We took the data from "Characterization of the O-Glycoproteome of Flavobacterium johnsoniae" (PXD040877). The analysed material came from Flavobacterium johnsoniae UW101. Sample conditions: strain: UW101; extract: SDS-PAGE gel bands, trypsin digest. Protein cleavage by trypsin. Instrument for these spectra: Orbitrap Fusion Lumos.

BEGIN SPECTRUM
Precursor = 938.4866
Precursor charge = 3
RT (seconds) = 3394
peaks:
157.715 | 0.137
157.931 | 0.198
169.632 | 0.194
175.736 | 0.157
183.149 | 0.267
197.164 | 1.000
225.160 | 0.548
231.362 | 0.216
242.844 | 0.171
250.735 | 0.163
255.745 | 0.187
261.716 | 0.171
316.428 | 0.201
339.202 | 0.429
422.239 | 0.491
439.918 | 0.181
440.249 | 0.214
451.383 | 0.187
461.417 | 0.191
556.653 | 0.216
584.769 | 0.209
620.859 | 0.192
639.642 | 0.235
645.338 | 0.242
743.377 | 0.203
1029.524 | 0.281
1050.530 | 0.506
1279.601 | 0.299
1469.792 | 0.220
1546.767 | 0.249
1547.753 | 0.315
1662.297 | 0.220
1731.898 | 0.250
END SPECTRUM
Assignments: y5 645.338, y8 1050.530, y11 1279.601, y14 1546.767, y16 1731.898, b2 225.160, b3 339.202, b4 440.249, b4-H2O 422.239, a2 197.164
Proposed peptide: [Delta:H(2)C(2)]-VVNTLGFPIDGKGPIGGDLYEMPLER [toss-up, 40%]